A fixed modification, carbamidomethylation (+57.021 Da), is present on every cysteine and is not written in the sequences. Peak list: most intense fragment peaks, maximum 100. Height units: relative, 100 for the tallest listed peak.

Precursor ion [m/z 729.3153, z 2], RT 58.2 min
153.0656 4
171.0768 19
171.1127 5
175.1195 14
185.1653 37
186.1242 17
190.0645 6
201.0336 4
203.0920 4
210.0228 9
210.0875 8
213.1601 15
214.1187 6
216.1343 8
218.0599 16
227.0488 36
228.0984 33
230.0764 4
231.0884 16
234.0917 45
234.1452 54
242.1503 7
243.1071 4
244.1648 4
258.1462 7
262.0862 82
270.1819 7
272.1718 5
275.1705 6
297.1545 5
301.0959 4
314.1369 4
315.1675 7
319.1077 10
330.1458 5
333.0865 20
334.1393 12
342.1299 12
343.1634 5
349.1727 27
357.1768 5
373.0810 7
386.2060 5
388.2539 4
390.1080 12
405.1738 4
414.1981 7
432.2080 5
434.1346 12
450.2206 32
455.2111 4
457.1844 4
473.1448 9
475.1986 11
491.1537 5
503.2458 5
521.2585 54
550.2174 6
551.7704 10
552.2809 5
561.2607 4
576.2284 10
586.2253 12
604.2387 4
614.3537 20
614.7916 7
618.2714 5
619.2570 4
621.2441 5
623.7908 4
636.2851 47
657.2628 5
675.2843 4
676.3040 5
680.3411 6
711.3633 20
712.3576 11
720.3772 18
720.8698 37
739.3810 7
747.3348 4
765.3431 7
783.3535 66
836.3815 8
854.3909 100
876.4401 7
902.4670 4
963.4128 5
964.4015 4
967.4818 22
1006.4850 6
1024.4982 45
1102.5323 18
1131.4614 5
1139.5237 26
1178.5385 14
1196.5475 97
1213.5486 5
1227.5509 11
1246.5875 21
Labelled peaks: 234.1452 y(2) +SK; 349.1727 y(3) +D; 450.2206 y(4) +T; 521.2585 y(5) +A; 636.2851 y(6) +D; 783.3535 y(7) +F; 854.3909 y(8) +A; 967.4818 y(9) +L; 1024.4982 y(10) +G; 1139.5237 y(11) +N[Deamidated]; 1196.5475 y(12) +G; 262.0862 b(2) +TC; 319.1077 b(3) +G; 434.1346 b(4) +N[Deamidated]; 491.1537 b(5) +G; 604.2387 b(6) +L; 675.2843 b(7) +A; 216.1343 y(2)-H2O; 432.2080 y(4)-H2O; 503.2458 y(5)-H2O; 618.2714 y(6)-H2O; 619.2570 y(6)-NH3; 765.3431 y(7)-H2O; 836.3815 y(8)-H2O; 1006.4850 y(10)-H2O; 561.2607 y(11)-H2O 2+; 1178.5385 y(12)-H2O; 301.0959 b(3)-H2O; 473.1448 b(5)-H2O; 586.2253 b(6)-H2O; 657.2628 b(7)-H2O; 234.0917 a(2); 171.1127 internal-GL; 190.0645 internal-CG-CO; 218.0599 internal-CG; 230.0764 internal-GN[Deamidated]G; 242.1503 internal-GLA; 333.0865 internal-CGN[Deamidated]; 334.1393 internal-AFD; 343.1634 internal-GN[Deamidated]GL; 357.1768 internal-N[Deamidated]GLA; 390.1080 internal-CGN[Deamidated]G
Proposed peptides:
#1 TCGN[Deamidated]GLAFDATDSK: 99%
Calculated monoisotopic mass: 1456.6140 Da
Mass error: +1.4 ppm
Backbone bonds with an ion: 11 of 13
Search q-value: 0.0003
Source protein: Gasp (733010, Q1HPN5)
Residues whose order the peaks leave open: T1-C2, S13-K14

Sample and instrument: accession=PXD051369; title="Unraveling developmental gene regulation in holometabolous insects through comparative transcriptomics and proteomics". Taxonomy: Bombyx mori. Conditions of this sample: material: whole animal; time: pupa, day 3 post-pupation; stage: pupa. Cleavage enzyme: trypsin. Spectra were acquired by HCD fragmentation; the instrument was Orbitrap Exploris 480.